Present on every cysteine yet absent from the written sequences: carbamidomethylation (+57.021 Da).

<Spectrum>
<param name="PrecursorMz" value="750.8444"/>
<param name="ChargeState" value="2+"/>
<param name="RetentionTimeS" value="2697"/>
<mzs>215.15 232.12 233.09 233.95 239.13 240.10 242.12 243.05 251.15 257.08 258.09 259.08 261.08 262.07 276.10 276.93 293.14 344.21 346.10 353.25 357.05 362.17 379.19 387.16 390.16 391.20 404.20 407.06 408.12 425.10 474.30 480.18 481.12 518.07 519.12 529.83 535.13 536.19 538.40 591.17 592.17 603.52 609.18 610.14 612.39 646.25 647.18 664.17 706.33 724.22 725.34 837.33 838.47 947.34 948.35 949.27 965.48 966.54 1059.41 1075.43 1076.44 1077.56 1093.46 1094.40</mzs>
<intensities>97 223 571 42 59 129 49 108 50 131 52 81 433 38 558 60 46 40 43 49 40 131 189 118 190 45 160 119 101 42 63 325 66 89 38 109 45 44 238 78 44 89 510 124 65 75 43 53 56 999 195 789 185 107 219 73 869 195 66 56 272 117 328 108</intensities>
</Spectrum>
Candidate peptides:
1. EMFQQIDETFGR | very strong, 99%
PTMs: none; Chemical formula: C65H97N17O22S; Mass error: +1.8 ppm; Share of listed intensity explained: 77%; Protein: Enoyl-[acyl-carrier-protein] reductase [NADPH] FabL (fabL, P71079); Location: 71-82; Measured neutral mass: 1499.674 Da
Labelled peaks:
  215.15 y2-17
  232.12 y2
  233.09 a2
  243.05 b2-18
  261.08 b2
  362.17 y3-17
  379.19 y3
  390.16 b3-18
  391.20 b3-18 isotope
  408.12 b3
  480.18 y4
  481.12 y4 isotope
  518.07 b4-18
  536.19 b4
  538.40 y9-18^2+
  591.17 y5-18
  609.18 y5
  610.14 y5 isotope
  646.25 b5-18
  664.17 b5
  706.33 y6-18
  724.22 y6
  725.34 y6 isotope
  837.33 y7
  838.47 y7 isotope
  947.34 y8-18
  948.35 y8-17
  949.27 y8-17 isotope
  965.48 y8
  966.54 y8 isotope
  1075.43 y9-18
  1076.44 y9-17
  1077.56 y9-17 isotope
  1093.46 y9
  1094.40 y9 isotope

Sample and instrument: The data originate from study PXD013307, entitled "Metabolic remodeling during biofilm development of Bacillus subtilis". Derived from Bacillus subtilis subsp. subtilis NCIB 3610 = ATCC 6051 = DSM 10. Sample conditions: strain: NCIB 3610; material: pellicle biofilm cells; time: 32 h. Digestion enzyme: trypsin. These are HCD spectra. MS2 resolution: low (0.5 m/z tolerance).